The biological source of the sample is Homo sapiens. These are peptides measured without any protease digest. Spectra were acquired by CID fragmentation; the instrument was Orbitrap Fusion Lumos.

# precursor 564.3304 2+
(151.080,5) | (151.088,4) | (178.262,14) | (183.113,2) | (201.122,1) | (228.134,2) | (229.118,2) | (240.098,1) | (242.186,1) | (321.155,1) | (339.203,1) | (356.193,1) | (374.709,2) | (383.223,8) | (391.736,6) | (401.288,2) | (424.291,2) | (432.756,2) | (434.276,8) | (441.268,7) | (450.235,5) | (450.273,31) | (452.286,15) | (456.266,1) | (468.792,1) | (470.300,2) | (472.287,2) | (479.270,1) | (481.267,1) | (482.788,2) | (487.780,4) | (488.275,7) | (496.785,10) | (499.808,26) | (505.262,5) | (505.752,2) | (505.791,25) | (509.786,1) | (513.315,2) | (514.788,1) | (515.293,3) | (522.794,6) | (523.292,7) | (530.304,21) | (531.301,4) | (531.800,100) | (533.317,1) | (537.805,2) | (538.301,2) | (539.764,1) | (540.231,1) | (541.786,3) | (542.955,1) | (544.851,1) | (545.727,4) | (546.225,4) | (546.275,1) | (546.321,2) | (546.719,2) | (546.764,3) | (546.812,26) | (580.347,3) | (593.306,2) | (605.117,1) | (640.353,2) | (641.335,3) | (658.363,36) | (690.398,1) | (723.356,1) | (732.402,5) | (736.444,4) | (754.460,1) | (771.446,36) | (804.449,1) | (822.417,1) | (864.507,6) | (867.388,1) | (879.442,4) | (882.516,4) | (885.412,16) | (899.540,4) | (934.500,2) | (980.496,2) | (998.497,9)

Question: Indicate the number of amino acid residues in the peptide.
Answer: It has 9 residues.

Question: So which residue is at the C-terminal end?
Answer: Valine, V.

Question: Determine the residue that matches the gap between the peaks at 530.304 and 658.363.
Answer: Spacing 128.059 -> glutamine (Q), residue mass 128.059.

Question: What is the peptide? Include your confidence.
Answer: EVKLQRQQV
ID confidence: high

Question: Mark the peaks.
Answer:
| m/z | ion |
|---|---|
| 771.446 | y6 |
| 658.363 | y5 |
| 450.273 | y7++ |
| 499.808 | y8++ |
| 505.791 | b8++ |
| 530.304 | y4 |
| 452.286 | b4-H2O |
| 496.785 | b8-H2O++ |
| 864.507 | b7-H2O |
| 882.516 | b7 |
| 736.444 | b6-H2O |
| 899.540 | y7 |
| 641.335 | y5-NH3 |
| 580.347 | b5-H2O |
| 470.300 | b4 |
| 432.756 | b7-H2O++ |
| 229.118 | b2 |
| 228.134 | y2-H2O |
| 339.203 | b3-H2O |
| 356.193 | y3-H2O |
| 201.122 | a2 |
| 754.460 | b6 |
| 242.186 | KL internal |

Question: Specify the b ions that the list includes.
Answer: b2, b4, b6, b7 and b8.

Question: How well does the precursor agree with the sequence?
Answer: The calculated m/z is 564.3302, so the error is +0.3 ppm.

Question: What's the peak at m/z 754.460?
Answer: The signal at m/z 754.460 corresponds to b6, namely the first 6 residues (EVKLQR), charge 1+.

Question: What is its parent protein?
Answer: Guanine nucleotide-binding protein G(I)/G(S)/G(O) subunit gamma-11 (GNG11, P61952), residues 25 to 33.